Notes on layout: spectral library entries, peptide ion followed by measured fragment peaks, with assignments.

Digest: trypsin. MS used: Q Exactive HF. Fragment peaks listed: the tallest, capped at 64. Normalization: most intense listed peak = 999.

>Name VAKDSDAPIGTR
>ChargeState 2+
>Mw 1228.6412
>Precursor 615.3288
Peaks
129.10   999
136.08   80
143.12   66 a2
171.11   68 b2
175.12   118 y1
200.14   129 int. AK
218.83   92
220.11   83
226.12   81
244.13   79 int. KD
300.08   63
315.17   63
333.18   103 y3
414.24   63 b4
543.33   283 y5
729.38   109 y7
773.99   70
816.42   279 y8
931.45   575 y9
932.44   117
950.64   69
//
Match probability: 0.99

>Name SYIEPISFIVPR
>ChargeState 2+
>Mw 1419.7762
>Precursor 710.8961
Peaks
120.08   66 imm F
121.03   76
133.09   112
135.05   164
136.08   126 imm Y
145.07   277
147.05   999
159.08   215
161.06   679
162.06   57
165.06   59
175.12   57 y1
183.15   261 int. PI-28
189.09   113
191.07   274
199.05   65
205.09   144
211.14   77 int. PI
215.14   95 int. IE-28
215.21   70
219.17   302
223.11   824 a2
235.10   63
243.13   101 int. IE
251.10   626 b2
255.14   96 y2-17
272.17   188 y2
362.79   64
364.19   136 b3
371.24   93 y3
433.38   456
445.25   70 int. PISF
558.34   65
718.43   278 y6
831.51   64 y7
928.56   821 y8
1057.60   167 y9
//
Match probability: 0.99